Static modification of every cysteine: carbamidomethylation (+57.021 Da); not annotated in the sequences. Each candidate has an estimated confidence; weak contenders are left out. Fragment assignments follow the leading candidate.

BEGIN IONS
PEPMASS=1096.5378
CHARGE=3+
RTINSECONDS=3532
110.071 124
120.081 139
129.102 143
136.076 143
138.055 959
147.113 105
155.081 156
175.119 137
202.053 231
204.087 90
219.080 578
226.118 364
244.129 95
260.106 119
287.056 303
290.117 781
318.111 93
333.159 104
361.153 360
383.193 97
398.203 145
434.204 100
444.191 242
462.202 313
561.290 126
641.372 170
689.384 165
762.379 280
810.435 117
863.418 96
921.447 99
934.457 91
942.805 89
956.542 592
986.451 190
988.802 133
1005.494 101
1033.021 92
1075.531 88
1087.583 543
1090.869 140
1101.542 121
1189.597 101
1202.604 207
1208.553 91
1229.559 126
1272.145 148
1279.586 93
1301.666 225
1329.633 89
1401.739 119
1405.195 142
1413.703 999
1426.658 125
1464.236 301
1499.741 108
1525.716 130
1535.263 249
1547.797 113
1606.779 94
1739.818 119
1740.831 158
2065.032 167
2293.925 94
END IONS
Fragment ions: 147.11: y1+, 561.29: y5+, 689.38: y6+, 956.54: y9+, 1087.58: y10+, 1202.60: y11+, 1301.67: y12+, 1547.80: y14+, 2065.03: y19+, 1033.02: y19++, 1101.54: y20++, 1272.15: y23++, 1413.70: y26++, 1464.24: y27++, 1499.74: y28++, 1535.26: y29++, 219.08: b2+, 290.12: b3+, 361.15: b4+, 462.20: b5+, 129.10: y1-H2O+, 1405.20: y26-NH3++, 155.08: b2-CH4SO+, 226.12: b3-CH4SO+, 398.20: b5-CH4SO+, 444.19: b5-H2O+, 333.16: a4+, 434.20: a5+, 1090.87: precursor-NH3+++, 244.13: AAT internal, 383.19: PADV internal, 110.07: imm. H, 120.08: imm. F, 136.08: imm. Y
Assignment: AM(ox)AATPADVIEHPDAYAFVVDMPGIKGDEIK
P(correct): 99%
Mods: oxidation on M2; Molecular formula: C146H227N35O47S2; Monoisotopic mass: 3286.5890 Da; Mass error: +0.8 ppm

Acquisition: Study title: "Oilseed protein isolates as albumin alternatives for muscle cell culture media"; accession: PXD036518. Sample conditions: organism: Brassica napus; material: rapeseed protein isolate; extract: alkaline extraction, acid precipitation, soluble at pH 7.2, ultrafiltration 3 kDa. Digestion of the proteins employed trypsin. Measured on Orbitrap Exploris 480 (HCD).